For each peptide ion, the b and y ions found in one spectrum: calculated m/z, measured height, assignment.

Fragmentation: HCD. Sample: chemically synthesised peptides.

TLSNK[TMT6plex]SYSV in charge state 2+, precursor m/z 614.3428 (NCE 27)
205.1183:800 = y2
215.1390:690 = b2
507.2769:580 = y7++
512.2872:430 = b7++
555.8033:330 = b8++
563.8189:200 = y8++
773.4719:600 = b5
860.5039:420 = b6
926.5145:260 = y6
1013.5465:1000 = y7
1023.5672:300 = b7

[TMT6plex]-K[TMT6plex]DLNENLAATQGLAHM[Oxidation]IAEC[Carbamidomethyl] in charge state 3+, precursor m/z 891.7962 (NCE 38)
179.0485:220 = y1
294.2177:20 = b1++
308.0911:30 = y2
351.7312:450 = b2++
379.1282:30 = y3
408.2732:70 = b3++
465.2946:170 = b4++
529.8160:320 = b5++
586.8374:1000 = b6++
587.4281:50 = b1
643.3795:480 = b7++
678.8980:500 = b8++
702.4550:90 = b2
714.4166:350 = b9++
764.9404:150 = b10++
776.3066:10 = y6
828.9697:70 = b11++
857.4804:300 = b12++
914.0225:80 = b13++
929.5820:40 = b4
949.5410:90 = b14++
1058.6246:30 = b5
1172.6676:60 = b6
1285.7516:30 = b7
1356.7887:40 = b8
1427.8258:30 = b9

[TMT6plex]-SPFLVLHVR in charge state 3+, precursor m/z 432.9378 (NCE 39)
175.1190:330 = y1
206.1268:220 = y3++
262.6688:70 = y4++
274.1874:190 = y2
312.2030:20 = y5++
317.2022:720 = b1
411.2463:470 = y3
414.2550:60 = b2
524.3303:620 = y4
561.3234:1000 = b3
623.3987:350 = y5
674.4075:440 = b4
736.4828:90 = y6
773.4759:70 = b5
883.5512:10 = y7

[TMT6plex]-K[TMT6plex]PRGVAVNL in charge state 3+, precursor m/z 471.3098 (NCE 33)
132.1019:182 = y1
246.1448:121 = y2
294.2177:61 = b1++
420.7946:45 = b3++
498.8396:76 = b5++
534.3581:591 = b6++
583.8923:651 = b7++
587.4281:30 = b1
640.9138:1000 = b8++
825.4941:30 = y8
1067.7090:15 = b6

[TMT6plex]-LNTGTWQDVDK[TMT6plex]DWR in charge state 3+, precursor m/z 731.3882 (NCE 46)
175.1190:350 = y1
343.2543:190 = b1
361.1983:1000 = y2
457.2972:150 = b2
476.2252:20 = y3
558.3448:70 = b3
615.3663:130 = b4
716.4140:100 = b5
833.4831:40 = y4
902.4933:10 = b6
1030.5519:10 = b7
1047.5785:10 = y6
1145.5789:20 = b8

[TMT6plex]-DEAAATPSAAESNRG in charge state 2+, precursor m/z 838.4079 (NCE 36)
232.1404:70 = y2
345.1971:780 = b1
346.1833:80 = y3
433.2154:550 = y4
444.7121:20 = y9++
474.2397:880 = b2
545.2769:700 = b3
562.2579:80 = y5
616.3140:830 = b4
633.2951:100 = y6
687.3511:880 = b5
704.3322:100 = y7
788.3987:1000 = b6
791.3642:80 = y8
800.8918:170 = b14++
888.4170:880 = y9
972.4836:110 = b8
989.4647:310 = y10
1043.5206:100 = b9
1060.5018:340 = y11
1114.5577:100 = b10
1131.5389:320 = y12
1202.5760:330 = y13
1243.6003:90 = b11
1330.6324:20 = b12
1331.6187:330 = y14

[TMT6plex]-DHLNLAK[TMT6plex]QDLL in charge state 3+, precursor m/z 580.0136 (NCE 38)
132.1019:20 = y1
241.6317:120 = b2++
245.1860:20 = y2
298.1737:150 = b3++
345.1971:140 = b1
355.1952:1000 = b4++
411.7372:190 = b5++
423.2683:20 = y5++
447.2558:40 = b6++
482.2561:570 = b2
595.3401:110 = b3
625.8847:90 = b7++
689.9140:10 = b8++
709.3831:80 = b4
747.4275:80 = b9++
822.4671:10 = b5
845.5294:80 = y5
893.5042:10 = b6
916.5665:70 = y6
1029.6505:20 = y7
1143.6935:10 = y8

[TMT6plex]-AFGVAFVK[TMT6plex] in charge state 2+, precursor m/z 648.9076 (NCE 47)
301.2073:1000 = b1
376.2757:700 = y1
448.2757:440 = b2
475.3441:300 = y2
505.2972:940 = b3
604.3656:630 = b4
622.4125:200 = y3
675.4027:480 = b5
693.4497:150 = y4
792.5181:20 = y5
822.4711:110 = b6
849.5396:30 = y6
921.5396:30 = b7
996.6080:20 = y7